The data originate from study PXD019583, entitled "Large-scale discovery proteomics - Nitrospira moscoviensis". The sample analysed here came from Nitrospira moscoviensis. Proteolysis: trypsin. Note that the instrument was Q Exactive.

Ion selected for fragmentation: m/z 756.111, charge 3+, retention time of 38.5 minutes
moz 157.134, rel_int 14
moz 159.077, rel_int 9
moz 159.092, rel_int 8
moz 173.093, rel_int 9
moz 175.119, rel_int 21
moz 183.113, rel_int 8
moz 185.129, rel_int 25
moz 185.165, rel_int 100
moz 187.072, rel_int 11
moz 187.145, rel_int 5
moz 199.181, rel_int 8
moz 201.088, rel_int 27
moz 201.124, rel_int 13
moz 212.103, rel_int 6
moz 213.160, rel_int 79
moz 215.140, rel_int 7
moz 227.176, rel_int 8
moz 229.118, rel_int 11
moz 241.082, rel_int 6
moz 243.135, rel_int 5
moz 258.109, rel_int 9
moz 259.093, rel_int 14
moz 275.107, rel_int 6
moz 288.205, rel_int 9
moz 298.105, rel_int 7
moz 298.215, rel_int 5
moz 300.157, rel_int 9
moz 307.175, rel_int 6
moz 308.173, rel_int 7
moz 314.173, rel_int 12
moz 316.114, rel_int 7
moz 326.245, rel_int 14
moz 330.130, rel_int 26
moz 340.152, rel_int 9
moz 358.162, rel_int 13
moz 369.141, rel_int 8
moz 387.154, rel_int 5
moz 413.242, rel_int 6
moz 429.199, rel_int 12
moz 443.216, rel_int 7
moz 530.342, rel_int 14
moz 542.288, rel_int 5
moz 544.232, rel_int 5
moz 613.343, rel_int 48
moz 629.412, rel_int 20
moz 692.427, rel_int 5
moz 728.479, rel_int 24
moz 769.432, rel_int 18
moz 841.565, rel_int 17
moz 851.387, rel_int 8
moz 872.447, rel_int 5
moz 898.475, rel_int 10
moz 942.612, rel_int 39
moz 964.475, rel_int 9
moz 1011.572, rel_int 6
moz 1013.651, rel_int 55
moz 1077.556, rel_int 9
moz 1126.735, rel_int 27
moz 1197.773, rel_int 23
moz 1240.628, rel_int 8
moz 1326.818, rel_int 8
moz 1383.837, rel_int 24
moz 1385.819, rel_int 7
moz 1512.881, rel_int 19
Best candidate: VIIAEEVEGEALATLVVNKLR
ID confidence: secure
Next best: none
Formula: C101H176N26O32 | Calculated monoisotopic mass: 2265.2944 Da | Bond coverage: 15 of 20 | From protein: Chaperonin GroEL (groEL, A0A0K2G9S5) | Species: Nitrospira moscoviensis | Neutral mass: 2265.311 Da | Termini: one end was not made by the enzyme
Peak labels:
157.134: IA-CO internal
159.077: EG-CO internal
173.093: AT internal
175.119: y1
185.129: IA internal
185.165: a2
187.072: EG internal
187.145: TL-CO internal
199.181: II-CO internal
201.088: AE internal
201.124: EV-CO internal
213.160: b2
215.140: TL internal
227.176: II internal
229.118: EV internal
241.082: EE-H2O internal
258.109: GEA internal
259.093: EE internal
288.205: y2
298.105: EGE-H2O internal
298.215: IIA internal
314.173: IAE internal
316.114: EGE internal
326.245: b3
330.130: AEE internal
340.152: EEV-H2O internal
358.162: EEV internal
387.154: EGEA internal
429.199: AEEV internal
443.216: IAEE internal
530.342: y4
629.412: y5
692.427: y13(2+)
728.479: y6
841.565: y7
942.612: y8
1013.651: y9
1126.735: y10
1197.773: y11
1326.818: y12
1383.837: y13
1512.881: y14